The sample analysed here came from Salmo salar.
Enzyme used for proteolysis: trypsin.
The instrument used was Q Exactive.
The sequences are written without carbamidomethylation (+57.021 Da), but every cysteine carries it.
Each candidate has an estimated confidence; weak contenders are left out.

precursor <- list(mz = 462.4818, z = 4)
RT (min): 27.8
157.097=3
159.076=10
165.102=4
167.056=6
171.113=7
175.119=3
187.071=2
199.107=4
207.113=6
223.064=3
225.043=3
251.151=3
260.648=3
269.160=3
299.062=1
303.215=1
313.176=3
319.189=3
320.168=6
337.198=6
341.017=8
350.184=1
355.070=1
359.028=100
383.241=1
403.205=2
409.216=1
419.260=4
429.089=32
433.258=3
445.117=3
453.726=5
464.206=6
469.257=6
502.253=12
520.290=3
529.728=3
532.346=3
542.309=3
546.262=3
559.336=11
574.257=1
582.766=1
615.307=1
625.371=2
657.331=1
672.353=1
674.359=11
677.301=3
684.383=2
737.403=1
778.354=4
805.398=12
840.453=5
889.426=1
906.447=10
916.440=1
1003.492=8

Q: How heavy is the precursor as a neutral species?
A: Subtract 1.00728 from the m/z and multiply the result by 4: 1845.898 Da.

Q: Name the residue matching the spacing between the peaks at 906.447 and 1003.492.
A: The gap is 97.045, which matches proline (P), residue mass 97.053.

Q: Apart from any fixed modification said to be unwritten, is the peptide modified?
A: Nope.

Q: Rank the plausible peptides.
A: KAHISFCPTMDQQRK
Assignment confidence: 0.99
Competing matches: nothing close

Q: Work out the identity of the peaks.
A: 260.648 [b5-NH3++]; 269.160 [b5++]; 303.215 [y2]; 319.189 [b3-H2O]; 320.168 [b3-NH3]; 337.198 [b3]; 403.205 [y6++]; 433.258 [b4-NH3]; 453.726 [y7++]; 502.253 [y8++]; 520.290 [b5-NH3]; 542.309 [y4-NH3]; 559.336 [y4]; 657.331 [y5-NH3]; 674.359 [y5]; 684.383 [b6]; 805.398 [y6]; 889.426 [y7-NH3]; 906.447 [y7]; 1003.492 [y8]

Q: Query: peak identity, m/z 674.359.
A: The signal at m/z 674.359 corresponds to y5, namely the last 5 residues (DQQRK), charge 1+.